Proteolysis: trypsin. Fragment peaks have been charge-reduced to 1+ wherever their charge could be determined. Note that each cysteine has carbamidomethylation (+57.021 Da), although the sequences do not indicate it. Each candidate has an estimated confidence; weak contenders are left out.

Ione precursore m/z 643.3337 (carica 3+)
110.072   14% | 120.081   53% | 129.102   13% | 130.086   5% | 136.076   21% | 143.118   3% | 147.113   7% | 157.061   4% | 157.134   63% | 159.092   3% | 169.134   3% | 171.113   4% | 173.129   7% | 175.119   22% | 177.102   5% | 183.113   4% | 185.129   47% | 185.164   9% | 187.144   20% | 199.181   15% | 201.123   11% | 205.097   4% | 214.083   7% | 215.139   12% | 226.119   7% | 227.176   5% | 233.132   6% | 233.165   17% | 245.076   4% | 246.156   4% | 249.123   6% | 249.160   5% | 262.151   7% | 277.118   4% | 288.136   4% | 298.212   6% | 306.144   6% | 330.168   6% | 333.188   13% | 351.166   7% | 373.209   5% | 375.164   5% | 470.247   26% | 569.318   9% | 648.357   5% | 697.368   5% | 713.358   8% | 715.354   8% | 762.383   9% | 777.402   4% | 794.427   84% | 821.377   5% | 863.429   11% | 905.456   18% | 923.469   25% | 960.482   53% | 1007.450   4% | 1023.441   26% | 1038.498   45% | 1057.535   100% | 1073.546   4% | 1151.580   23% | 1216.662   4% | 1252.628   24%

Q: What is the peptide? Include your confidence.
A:
  ALLSSGFTLDEPQVHASR, probability 0.99

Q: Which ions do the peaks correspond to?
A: 110.072 [H immonium] | 120.081 [F immonium] | 157.134 [a2] | 173.129 [int(LS-CO)] | 175.119 [y1] | 177.102 [int(GF-CO)] | 183.113 [int(LS-H2O)] | 185.129 [b2] | 187.144 [int(TL-CO)] | 199.181 [int(LL-CO)] | 201.123 [int(LS)] | 205.097 [int(GF)] | 215.139 [int(TL)] | 226.119 [int(PQ)] | 227.176 [int(LL)] | 245.076 [int(DE)] | 249.123 [int(FT)] | 262.151 [y2] | 288.136 [int(GFT-H2O)] | 298.212 [b3] | 306.144 [int(GFT)] | 330.168 [int(TLD)] | 333.188 [y3] | 470.247 [y4] | 569.318 [y5] | 697.368 [y6] | 794.427 [y7] | 863.429 [y16-H2O²⁺] | 905.456 [y8-H2O] | 923.469 [y8] | 1038.498 [y9] | 1151.580 [y10] | 1252.628 [y11]

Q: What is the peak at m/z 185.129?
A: At m/z 185.129 the ion is b2, which denotes the first 2 residues (AL), charge 1+.